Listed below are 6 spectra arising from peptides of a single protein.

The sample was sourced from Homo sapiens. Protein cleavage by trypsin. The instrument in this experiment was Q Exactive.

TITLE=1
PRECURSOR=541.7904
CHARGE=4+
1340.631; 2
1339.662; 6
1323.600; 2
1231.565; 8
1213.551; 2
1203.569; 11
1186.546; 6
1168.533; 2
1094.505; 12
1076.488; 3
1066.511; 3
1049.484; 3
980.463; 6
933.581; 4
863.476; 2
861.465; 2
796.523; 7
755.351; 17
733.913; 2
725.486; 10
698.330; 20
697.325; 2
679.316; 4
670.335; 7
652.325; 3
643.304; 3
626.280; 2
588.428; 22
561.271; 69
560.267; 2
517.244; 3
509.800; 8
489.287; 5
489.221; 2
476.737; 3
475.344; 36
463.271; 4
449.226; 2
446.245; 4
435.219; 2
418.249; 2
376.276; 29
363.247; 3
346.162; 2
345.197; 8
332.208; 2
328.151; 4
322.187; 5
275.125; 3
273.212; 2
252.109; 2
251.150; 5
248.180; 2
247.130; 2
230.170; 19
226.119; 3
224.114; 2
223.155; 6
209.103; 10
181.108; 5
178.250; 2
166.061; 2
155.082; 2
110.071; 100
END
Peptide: [TMT6plex]-DTDHGPQNHHAHLVK[TMT6plex]
Probability: 0.99
Assignments:
110.071,imm(H)
155.082,GP internal
181.108,HA-CO internal
209.103,HA internal
223.155,HL-CO internal
224.114,NH-CO internal
226.119,PQ internal
230.170,tag ion
247.130,HH-CO internal
251.150,HL internal
252.109,NH internal
275.125,HH internal
322.187,AHL internal
345.197,b1
346.162,HHA internal
363.247,y4 2+
376.276,y1
418.249,a2
446.245,b2
475.344,y2
561.271,b3
588.428,y3
670.335,a4
698.330,b4
725.486,y4
733.913,y11 2+
755.351,b5
796.523,y5
933.581,y6
980.463,b7
1066.511,a8
1076.488,b8-H2O
1094.505,b8
1203.569,a9
1213.551,b9-H2O
1231.565,b9

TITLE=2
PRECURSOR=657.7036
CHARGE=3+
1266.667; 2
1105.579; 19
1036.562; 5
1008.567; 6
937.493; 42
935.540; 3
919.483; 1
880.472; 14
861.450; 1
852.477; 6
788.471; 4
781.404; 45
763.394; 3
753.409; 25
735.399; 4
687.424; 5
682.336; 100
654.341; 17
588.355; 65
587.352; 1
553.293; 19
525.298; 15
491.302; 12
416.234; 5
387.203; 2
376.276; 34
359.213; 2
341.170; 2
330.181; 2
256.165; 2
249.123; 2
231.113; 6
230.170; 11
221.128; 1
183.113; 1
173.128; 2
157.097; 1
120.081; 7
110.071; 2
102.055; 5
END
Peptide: [TMT6plex]-EGHEVVGVFTVPDK[TMT6plex]
Probability: 0.99
Assignments:
102.055,imm(E)
110.071,imm(H)
120.081,imm(F)
157.097,VG internal
221.128,FT-CO internal
230.170,tag ion
231.113,FT-H2O internal
249.123,FT internal
256.165,VVG internal
359.213,b1
376.276,y1
416.234,b2
491.302,y2
525.298,a3
553.293,b3
588.355,y3
654.341,a4
682.336,b4
687.424,y4
753.409,a5
763.394,b5-H2O
781.404,b5
788.471,y5
852.477,a6
880.472,b6
919.483,b7-H2O
935.540,y6
937.493,b7
1008.567,a8
1036.562,b8
1266.667,b10-H2O

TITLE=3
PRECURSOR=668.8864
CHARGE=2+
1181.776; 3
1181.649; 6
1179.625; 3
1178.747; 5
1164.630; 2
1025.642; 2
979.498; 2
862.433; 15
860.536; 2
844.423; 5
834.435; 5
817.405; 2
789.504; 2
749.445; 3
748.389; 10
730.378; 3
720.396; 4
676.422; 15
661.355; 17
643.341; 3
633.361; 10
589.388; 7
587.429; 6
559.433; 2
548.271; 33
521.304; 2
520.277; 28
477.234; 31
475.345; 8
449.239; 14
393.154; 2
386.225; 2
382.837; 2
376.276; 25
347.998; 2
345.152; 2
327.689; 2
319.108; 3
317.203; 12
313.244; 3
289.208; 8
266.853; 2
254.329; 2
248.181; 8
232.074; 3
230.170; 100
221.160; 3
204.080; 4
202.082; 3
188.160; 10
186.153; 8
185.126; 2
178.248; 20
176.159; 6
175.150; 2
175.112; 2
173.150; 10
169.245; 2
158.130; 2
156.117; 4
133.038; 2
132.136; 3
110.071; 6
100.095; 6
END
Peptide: [TMT6plex]-SC[Carbamidomethyl]AISNVK[TMT6plex]
Probability: 0.99
Assignments:
202.082,SN internal
204.080,C[Carbamidomethyl]A-CO internal
230.170,tag ion
232.074,C[Carbamidomethyl]A internal
289.208,a1
317.203,b1
376.276,y1
449.239,a2
475.345,y2
477.234,b2
520.277,a3
548.271,b3
589.388,y3
633.361,a4
643.341,b4-H2O
661.355,b4
676.422,y4
720.396,a5
730.378,b5-H2O
748.389,b5
789.504,y5
834.435,a6
844.423,b6-H2O
860.536,y6
862.433,b6

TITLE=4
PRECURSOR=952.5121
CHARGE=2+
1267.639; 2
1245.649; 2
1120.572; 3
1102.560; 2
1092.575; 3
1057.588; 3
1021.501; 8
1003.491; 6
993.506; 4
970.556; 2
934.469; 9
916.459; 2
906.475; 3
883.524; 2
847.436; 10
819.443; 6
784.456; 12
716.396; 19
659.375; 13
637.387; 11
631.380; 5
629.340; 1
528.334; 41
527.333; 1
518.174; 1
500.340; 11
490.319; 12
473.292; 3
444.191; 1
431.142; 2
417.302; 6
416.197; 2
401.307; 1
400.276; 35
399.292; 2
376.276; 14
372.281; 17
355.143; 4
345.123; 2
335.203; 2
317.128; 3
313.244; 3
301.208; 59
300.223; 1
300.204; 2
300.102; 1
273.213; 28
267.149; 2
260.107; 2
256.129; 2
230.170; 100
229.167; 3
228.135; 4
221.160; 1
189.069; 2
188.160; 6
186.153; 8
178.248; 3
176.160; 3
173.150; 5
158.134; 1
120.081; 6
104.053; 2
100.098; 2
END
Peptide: [TMT6plex]-AVQMGMSSVFFNK[TMT6plex]
Probability: 0.99
Assignments:
104.053,imm(M)
120.081,imm(F)
189.069,MG internal
228.135,VQ internal
230.170,tag ion
260.107,QM internal
273.213,a1
301.208,b1
317.128,QMG internal
372.281,a2
376.276,y1
400.276,b2
416.197,VQMG internal
473.292,y2-NH3
490.319,y2
500.340,a3
528.334,b3
631.380,a4
637.387,y3
659.375,b4
716.396,b5
784.456,y4
819.443,a6
847.436,b6
883.524,y5
906.475,a7
916.459,b7-H2O
934.469,b7
970.556,y6
993.506,a8
1003.491,b8-H2O
1021.501,b8
1057.588,y7
1092.575,a9
1102.560,b9-H2O
1120.572,b9
1245.649,y9
1267.639,b10

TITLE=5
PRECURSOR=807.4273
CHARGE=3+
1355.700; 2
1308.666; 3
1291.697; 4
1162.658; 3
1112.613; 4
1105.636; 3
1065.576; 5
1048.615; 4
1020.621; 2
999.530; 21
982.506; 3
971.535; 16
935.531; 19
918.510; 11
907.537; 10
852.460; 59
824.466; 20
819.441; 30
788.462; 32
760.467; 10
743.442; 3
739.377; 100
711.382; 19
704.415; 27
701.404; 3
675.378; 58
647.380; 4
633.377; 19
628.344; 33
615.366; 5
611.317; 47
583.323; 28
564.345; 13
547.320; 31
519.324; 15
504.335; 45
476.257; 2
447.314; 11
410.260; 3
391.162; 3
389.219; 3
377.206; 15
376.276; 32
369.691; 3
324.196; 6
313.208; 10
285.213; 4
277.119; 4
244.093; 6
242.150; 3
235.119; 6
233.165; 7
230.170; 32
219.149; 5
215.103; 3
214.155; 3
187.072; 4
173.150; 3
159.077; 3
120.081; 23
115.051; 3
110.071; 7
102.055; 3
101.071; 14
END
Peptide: [TMT6plex]-M[Oxidation]PHQLFIGGEFVDAEGAK[TMT6plex]
Probability: 0.99
Assignments:
101.071,imm(Q)
102.055,imm(E)
110.071,imm(H)
115.051,GG internal
120.081,imm(F)
159.077,GE-CO internal
187.072,GE internal
214.155,QL-CO internal
215.103,VD internal
230.170,tag ion
235.119,PH internal
242.150,QL internal
244.093,GGE internal
277.119,EF internal
376.276,y1
377.206,b1
389.219,QLF internal
391.162,GGEF internal
410.260,b2-CH4SO
447.314,y2
504.335,y3
547.320,b3-CH4SO
583.323,a3
611.317,b3
615.366,y4-H2O
633.377,y4
675.378,b4-CH4SO
704.415,y5
711.382,y12 2+
739.377,b4
788.462,b5-CH4SO
819.441,y6
824.466,a5
852.460,b5
918.510,y7
935.531,b6-CH4SO
971.535,a6
982.506,b6-NH3
999.530,b6
1048.615,b7-CH4SO
1065.576,y8
1105.636,b8-CH4SO
1112.613,b7
1162.658,b9-CH4SO
1291.697,b10-CH4SO
1308.666,y11
1355.700,b10

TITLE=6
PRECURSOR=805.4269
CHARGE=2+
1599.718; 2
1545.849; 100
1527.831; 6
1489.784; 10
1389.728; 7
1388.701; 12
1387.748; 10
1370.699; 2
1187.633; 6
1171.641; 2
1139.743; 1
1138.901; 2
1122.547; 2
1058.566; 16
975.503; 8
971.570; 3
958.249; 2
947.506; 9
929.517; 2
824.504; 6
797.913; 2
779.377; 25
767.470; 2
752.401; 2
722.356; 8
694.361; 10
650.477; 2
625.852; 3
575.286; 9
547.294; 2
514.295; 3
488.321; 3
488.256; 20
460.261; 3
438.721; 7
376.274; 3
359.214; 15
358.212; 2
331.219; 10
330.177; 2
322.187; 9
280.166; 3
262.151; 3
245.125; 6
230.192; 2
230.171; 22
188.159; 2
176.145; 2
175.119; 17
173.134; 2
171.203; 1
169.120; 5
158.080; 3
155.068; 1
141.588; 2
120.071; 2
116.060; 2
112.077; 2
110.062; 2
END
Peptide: [TMT6plex]-EESFGPVM[Oxidation]IISR
Probability: 0.99
Assignments:
175.119,y1
230.171,tag ion
245.125,y2-NH3
262.151,y2
331.219,a1
358.212,y3-NH3
359.214,b1
460.261,a2
488.256,b2
488.321,y4
547.294,a3
575.286,b3
694.361,a4
722.356,b4
779.377,b5
824.504,y8-CH4SO
947.506,a7
971.570,y9-CH4SO
975.503,b7
1122.547,b8

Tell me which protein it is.
Cytosolic 10-formyltetrahydrofolate dehydrogenase (ALDH1L1, O75891).

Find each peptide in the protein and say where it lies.
EGHEVVGVFTVPDK (22-35), MPHQLFIGGEFVDAEGAK (420-437), SCAISNVK (661-668), AVQMGMSSVFFNK (691-703), DTDHGPQNHHAHLVK (743-757), EESFGPVMIISR (803-814).

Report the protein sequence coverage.
Out of 902 residues, 80; that is 9%.